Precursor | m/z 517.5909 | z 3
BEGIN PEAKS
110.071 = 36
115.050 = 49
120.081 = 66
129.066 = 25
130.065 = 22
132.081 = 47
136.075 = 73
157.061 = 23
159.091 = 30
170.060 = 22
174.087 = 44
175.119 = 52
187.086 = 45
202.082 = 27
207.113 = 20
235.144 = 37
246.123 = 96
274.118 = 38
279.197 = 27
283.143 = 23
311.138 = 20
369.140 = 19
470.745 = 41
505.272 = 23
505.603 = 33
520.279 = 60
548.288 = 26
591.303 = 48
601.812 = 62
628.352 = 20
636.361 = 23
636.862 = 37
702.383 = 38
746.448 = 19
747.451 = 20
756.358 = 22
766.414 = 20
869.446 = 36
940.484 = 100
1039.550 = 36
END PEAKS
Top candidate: NSFYVALERVSHE
Conf.: confident
Mods: none | Formula: C69H103N19O22 | Calculated monoisotopic mass: 1549.7525 Da | Share of listed intensity explained: 43% | Cleavages seen: 6 of 12 | Observed mass: 1549.751 Da
Fragment ions: 756.358 -> y6, 869.446 -> y7, 940.484 -> y8, 470.745 -> y8²⁺, 1039.550 -> y9, 520.279 -> y9²⁺, 601.812 -> y10²⁺, 202.082 -> b2, 174.087 -> a2, 283.143 -> int. FY-CO, 311.138 -> int. FY, 110.071 -> imm(H), 120.081 -> imm(F), 136.075 -> imm(Y)

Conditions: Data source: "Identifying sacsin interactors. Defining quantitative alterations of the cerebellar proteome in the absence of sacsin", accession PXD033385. Species in the dataset: Homo sapiens and Mus musculus. Sample details: strain: C57BL/6; material: cerebellum; genotype: wild type; extract: whole tissue lysate (8 M urea); method: Orbitrap Exploris 480. The protein sample was treated with trypsin for digestion. Fragmentation type: HCD.